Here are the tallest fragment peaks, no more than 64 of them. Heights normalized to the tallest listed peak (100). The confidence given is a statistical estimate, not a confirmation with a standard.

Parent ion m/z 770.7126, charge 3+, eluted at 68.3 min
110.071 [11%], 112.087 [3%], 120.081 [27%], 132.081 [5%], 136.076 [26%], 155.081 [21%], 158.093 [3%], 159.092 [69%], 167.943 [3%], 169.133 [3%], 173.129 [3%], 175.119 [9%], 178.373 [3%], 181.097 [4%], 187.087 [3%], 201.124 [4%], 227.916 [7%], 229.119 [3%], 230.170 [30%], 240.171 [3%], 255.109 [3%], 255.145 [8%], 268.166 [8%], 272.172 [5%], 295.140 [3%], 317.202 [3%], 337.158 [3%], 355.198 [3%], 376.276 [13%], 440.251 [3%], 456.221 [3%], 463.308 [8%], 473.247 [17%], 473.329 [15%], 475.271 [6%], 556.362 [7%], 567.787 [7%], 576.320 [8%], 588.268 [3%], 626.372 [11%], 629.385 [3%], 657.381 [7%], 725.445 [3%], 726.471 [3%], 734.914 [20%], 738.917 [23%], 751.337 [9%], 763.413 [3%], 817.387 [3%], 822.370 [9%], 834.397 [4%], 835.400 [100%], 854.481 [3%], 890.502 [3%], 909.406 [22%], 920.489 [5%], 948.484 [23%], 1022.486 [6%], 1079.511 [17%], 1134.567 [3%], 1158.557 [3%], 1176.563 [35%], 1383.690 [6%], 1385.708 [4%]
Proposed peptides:
1. [+229.1629]-SSATSGDIWPGLSAYDNSPR - near certain, 99%
Modifications: a TMT 6/10/11-plex tag on the N-terminus
Chemical formula: C97[13C]4H153N26[15N]O35
Theoretical neutral mass: 2309.1127 Da
Error: +1.4 ppm
Matched intensity: 68%
Bond coverage: 15 of 19
Protein match: Bcl-2-associated transcription factor 1 (BCLAF1, Q9NYF8)
Taxon: Homo sapiens
Order taken from the database: S2-A3, S5-D7, N17-S18
Assigned peaks:
- imm(R-NH3), 112.087
- imm(Y), 136.076
- internal-PG, 155.081
- y1-NH3, 158.093
- imm(W), 159.092
- internal-LS-CO, 173.129
- y1, 175.119
- internal-LS, 201.124
- internal-DI, 229.119
- whole tag, 230.170
- y2-NH3, 255.145
- internal-PGL, 268.166
- y2, 272.172
- b1, 317.202
- internal-PGLS, 355.198
- y4-NH3, 456.221
- y4, 473.247
- b3, 475.271
- b4, 576.320
- y5, 588.268
- y6, 751.337
- b7-H2O, 817.387
- y7, 822.370
- b7, 835.400
- y8, 909.406
- a8, 920.489
- b8, 948.484
- y9, 1022.486
- y10, 1079.511
- b9, 1134.567
- y11-H2O, 1158.557
- y11, 1176.563

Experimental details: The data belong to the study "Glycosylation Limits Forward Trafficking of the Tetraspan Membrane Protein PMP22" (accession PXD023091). The sample analysed here came from Homo sapiens. Enzyme used for proteolysis: trypsin. Which fragmentation method? HCD.